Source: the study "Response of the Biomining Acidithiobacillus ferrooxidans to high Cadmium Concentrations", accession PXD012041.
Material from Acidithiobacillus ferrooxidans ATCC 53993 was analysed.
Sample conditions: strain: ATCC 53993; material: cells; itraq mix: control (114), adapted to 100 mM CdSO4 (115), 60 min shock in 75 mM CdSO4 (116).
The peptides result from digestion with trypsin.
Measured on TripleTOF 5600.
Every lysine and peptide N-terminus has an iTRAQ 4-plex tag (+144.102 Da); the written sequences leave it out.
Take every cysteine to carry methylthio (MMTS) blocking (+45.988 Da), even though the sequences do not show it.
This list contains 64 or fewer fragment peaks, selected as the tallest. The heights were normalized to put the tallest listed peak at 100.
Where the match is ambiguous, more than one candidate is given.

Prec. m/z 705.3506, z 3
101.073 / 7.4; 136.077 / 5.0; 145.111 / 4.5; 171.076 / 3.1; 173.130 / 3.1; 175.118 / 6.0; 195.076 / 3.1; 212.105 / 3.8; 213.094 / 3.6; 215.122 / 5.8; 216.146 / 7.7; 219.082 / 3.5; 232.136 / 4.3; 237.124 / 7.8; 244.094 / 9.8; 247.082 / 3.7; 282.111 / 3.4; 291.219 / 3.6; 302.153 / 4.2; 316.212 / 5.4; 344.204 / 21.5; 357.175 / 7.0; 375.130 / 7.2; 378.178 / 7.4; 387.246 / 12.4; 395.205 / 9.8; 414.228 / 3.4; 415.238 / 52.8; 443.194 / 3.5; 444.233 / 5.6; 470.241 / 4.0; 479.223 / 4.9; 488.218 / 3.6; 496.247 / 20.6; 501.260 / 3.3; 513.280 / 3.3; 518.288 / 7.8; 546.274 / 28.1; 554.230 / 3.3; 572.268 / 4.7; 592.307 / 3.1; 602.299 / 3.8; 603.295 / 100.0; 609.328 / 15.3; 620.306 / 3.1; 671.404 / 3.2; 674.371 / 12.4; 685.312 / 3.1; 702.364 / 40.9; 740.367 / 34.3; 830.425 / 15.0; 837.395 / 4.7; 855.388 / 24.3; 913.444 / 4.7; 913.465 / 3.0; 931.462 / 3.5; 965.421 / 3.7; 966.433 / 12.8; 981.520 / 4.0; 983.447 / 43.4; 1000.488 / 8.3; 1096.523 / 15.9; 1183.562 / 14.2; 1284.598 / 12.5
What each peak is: 175.118 y1, 232.136 y2, 395.205 y3, 496.247 y4, 609.328 y5, 740.367 y6, 855.388 y7, 983.447 y8, 1096.523 y9, 1183.562 y10, 1284.598 y11, 216.146 b1, 344.204 b2, 415.238 b3, 546.274 b4, 603.295 b5, 702.364 b6, 830.425 b7, 931.462 b8, 378.178 y3-17, 479.223 y4-17, 592.307 y5-17, 837.395 y7-18, 965.421 y8-18, 966.433 y8-17, 913.465 b8-18, 1000.488 b9-18, 316.212 a2, 387.246 a3, 674.371 a6, 357.175 internal IQD, 375.130 internal QDM, 136.077 immonium Y
Sequence: AQAMGVQTSIQDMLTYGR
Probability correct: 99%
Calculated monoisotopic mass: 2113.0418 Da
Precursor error: -5.6 ppm
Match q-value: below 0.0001
Protein: Sulfite reductase [NADPH] flavoprotein alpha-component (DN052_11835, A0A2W1K3P6)
Location: 80-97
Species: Acidithiobacillus ferrooxidans
Observed mass: 2113.030 Da
Order not fixed by the main ion series: none